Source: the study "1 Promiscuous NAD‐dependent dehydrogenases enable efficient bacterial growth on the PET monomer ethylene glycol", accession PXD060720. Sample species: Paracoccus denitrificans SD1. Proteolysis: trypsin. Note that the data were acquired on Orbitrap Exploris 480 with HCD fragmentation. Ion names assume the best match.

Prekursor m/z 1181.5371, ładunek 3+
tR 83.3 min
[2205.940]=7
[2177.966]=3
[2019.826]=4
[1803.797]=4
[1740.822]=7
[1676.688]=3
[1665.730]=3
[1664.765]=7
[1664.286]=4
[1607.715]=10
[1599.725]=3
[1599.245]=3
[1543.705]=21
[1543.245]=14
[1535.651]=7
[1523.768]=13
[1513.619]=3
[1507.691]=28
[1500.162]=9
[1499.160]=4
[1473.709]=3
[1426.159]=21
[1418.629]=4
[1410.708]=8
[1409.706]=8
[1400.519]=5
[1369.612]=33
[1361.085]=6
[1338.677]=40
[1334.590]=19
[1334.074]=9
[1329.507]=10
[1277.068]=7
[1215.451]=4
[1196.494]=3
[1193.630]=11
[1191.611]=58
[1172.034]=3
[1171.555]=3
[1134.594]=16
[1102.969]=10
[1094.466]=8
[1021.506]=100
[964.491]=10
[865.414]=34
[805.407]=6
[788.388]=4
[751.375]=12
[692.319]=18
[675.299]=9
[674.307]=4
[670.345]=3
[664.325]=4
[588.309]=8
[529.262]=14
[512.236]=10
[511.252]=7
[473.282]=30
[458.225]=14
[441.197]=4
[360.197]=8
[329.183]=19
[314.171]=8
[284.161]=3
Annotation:
mz,ion
360.197,y4
473.282,y5
588.309,y6
751.375,y7
865.414,y8
964.491,y9
1021.506,y10
511.252,y10²⁺
1134.594,y11
1191.611,y12
1338.677,y13
1409.706,y14
1523.768,y15
1277.068,y24²⁺
1334.074,y25²⁺
1369.612,y26²⁺
1426.159,y27²⁺
1507.691,y28²⁺
1607.715,y30²⁺
1664.286,y31²⁺
329.183,b3
458.225,b4
529.262,b5
692.319,b6
805.407,b7
1803.797,b16
2019.826,b18
1102.969,b20²⁺
1535.651,b28²⁺
1361.085,y26-NH3²⁺
1499.160,y28-NH3²⁺
441.197,b4-NH3
512.236,b5-NH3
674.307,b6-H2O
675.299,b6-NH3
788.388,b7-NH3
1094.466,b20-NH3²⁺
1196.494,b22-NH3²⁺
664.325,a6
314.171,internal-LEA
1410.708,y14 13C
Proposed peptide: TNLEAYIANN[Ammonia-loss]DRDSNETDNAFGIGVNYDLGGAR
ID confidence: very weak, 35%
Could also be: TNLEAYIANNDRDSN[Ammonia-loss]ETDNAFGIGVNYDLGGAR [very weak, 30%]
Same sequence; the site is what is uncertain.